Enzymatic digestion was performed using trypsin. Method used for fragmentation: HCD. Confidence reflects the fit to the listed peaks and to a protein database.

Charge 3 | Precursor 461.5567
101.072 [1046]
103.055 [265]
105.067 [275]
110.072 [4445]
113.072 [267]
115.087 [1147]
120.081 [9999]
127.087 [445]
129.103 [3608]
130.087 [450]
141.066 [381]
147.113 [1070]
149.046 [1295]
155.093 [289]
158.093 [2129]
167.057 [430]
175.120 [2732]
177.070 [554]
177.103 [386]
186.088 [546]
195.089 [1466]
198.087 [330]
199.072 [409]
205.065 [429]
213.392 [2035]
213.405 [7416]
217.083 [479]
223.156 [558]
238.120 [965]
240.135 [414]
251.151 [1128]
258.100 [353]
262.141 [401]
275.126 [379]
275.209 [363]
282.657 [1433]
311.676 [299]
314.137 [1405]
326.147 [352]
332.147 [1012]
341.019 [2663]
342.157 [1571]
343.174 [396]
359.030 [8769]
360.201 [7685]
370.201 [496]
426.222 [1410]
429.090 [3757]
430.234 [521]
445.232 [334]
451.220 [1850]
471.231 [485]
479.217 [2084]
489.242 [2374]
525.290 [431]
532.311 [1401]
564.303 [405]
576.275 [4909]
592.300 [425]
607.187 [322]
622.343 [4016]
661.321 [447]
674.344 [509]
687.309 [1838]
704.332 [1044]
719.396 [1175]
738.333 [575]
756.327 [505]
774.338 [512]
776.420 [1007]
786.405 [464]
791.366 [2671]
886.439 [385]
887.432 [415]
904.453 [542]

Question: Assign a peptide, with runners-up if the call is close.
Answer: FGHHISQSEGQR
Estimated confidence: almost certain

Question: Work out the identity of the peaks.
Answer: [(101.072, "imm Q"), (110.072, "imm H"), (120.081, "imm F"), (158.093, "y1-NH3"), (175.120, "y1"), (177.103, "a2"), (186.088, "int(GQ)"), (195.089, "int(GH)"), (199.072, "int(SE-H2O)"), (217.083, "int(SE)"), (223.156, "int(HI-CO)"), (251.151, "int(HI)"), (275.126, "int(HH)"), (332.147, "int(GHH)"), (342.157, "b3"), (343.174, "y3-NH3"), (360.201, "y3"), (445.232, "int(GHHI)"), (451.220, "a4"), (471.231, "y4-H2O"), (479.217, "b4"), (489.242, "y4"), (564.303, "a5"), (576.275, "y5"), (592.300, "b5"), (661.321, "b6-H2O"), (687.309, "y6-NH3"), (704.332, "y6"), (774.338, "y7-NH3"), (791.366, "y7"), (886.439, "y8-H2O"), (887.432, "y8-NH3"), (904.453, "y8")]

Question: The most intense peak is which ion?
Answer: The peak at m/z 120.081 comes from imm F, that is, the immonium ion of phenylalanine.

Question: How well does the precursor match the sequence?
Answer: The calculated m/z is 461.5568, so the error is -0.3 ppm.

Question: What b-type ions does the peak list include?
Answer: b3, b4 and b5.